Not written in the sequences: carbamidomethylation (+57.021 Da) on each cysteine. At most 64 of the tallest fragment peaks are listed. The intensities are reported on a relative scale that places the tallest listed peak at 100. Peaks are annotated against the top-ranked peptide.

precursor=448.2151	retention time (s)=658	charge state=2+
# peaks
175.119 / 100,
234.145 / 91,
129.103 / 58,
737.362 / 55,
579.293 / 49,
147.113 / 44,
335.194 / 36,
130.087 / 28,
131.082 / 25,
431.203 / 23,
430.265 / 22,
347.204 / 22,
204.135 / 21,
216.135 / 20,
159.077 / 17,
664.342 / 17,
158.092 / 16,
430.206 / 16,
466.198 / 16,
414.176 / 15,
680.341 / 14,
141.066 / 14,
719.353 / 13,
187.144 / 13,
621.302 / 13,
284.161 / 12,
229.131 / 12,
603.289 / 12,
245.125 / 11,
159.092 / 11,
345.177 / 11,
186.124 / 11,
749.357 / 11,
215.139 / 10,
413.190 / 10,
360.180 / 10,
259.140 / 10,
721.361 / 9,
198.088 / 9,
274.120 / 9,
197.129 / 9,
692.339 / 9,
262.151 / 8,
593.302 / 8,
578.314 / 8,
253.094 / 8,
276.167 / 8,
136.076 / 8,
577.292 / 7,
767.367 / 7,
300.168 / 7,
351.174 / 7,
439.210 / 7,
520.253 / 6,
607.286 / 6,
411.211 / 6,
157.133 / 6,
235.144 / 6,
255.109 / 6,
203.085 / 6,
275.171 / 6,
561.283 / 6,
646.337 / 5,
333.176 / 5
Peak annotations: y1 +R (175.12); y2 +T (276.17); y3 +A (347.20); y5 +MT (579.29); y6 +T (680.34); y7 +G (737.36); b2 +GT (159.08); y1-NH3 (158.09); y2-NH3 (259.14); y5-H2O (561.28); y7-H2O (719.35); y7-H2O^2 (360.18); b2-H2O (141.07); b3-H2O (198.09); a2 (131.08); parent-H2O^2 (439.21)
ID: GTGTMTATR
Chance of being right: 90%
Chemical formula: C34H62N12O14S; Mass error: -8.1 ppm; Bonds covered: 6 of 8; Observed mass: 894.416 Da; Order not shown by the fragments: G1-T2, M5-T6
Probable second peptide in the scan: RDFTTAGK (2+, m/z 448.23): y1 (147.11); y2 (204.14); y3 (275.17); b4 (520.25); b5 (621.30); b6 (692.34); b7 (749.36)

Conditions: Derived from Moorella thermoacetica ATCC 39073. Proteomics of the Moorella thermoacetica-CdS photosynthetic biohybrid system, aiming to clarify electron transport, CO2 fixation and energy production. Sample details: strain: ATCC 39073. The peptides result from digestion with trypsin. Instrument: Orbitrap Fusion Lumos (fragmentation by HCD).